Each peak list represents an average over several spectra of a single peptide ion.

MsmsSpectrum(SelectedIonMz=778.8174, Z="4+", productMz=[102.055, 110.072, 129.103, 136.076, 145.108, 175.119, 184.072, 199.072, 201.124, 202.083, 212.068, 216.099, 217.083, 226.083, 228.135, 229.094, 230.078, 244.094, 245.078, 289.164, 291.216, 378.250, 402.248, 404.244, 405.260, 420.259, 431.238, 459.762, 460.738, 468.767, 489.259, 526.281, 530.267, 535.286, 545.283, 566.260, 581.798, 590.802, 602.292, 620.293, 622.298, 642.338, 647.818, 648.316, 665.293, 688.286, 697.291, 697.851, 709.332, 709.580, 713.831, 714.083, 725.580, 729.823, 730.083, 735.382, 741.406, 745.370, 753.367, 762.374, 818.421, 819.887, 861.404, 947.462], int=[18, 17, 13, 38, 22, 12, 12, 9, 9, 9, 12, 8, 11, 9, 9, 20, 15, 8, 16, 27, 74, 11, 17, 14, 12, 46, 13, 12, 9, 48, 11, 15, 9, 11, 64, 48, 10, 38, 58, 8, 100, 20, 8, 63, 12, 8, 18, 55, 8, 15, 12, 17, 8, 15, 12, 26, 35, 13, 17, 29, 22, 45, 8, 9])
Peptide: [iTRAQ4plex]-FNTDLT[Phospho]ES[Phospho]DM[Oxidation]DEVDEDEK[iTRAQ4plex]DEK[iTRAQ4plex]
Probability: 99%
Calculated monoisotopic mass: 3111.2406 Da
Cleavages seen: 13 of 20
Order taken from the database: F1-D4, T6-M10
Marked peaks: y1 = 291.216, y2 = 420.259, y3 = 535.286, y4++ = 404.244, y5++ = 468.767, y6++ = 526.281, y7++ = 590.802, y8++ = 648.316, y9++ = 697.851, y10++ = 762.374, y11++ = 819.887, b4 = 622.298, b5 = 735.382, y2-H2O = 402.248, y5-H2O++ = 459.762, y7-H2O++ = 581.798, y10-H2O++ = 753.367, b3-H2O = 489.259, b6-H3PO4 = 818.421, b7-H3PO4 = 947.462, int TD-H2O = 199.072, int NT = 216.099, int TD = 217.083, int DE = 245.078, E immonium = 102.055, intact tag = 145.108

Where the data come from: The biological source of the sample is Plasmodium falciparum. Method used for fragmentation: HCD.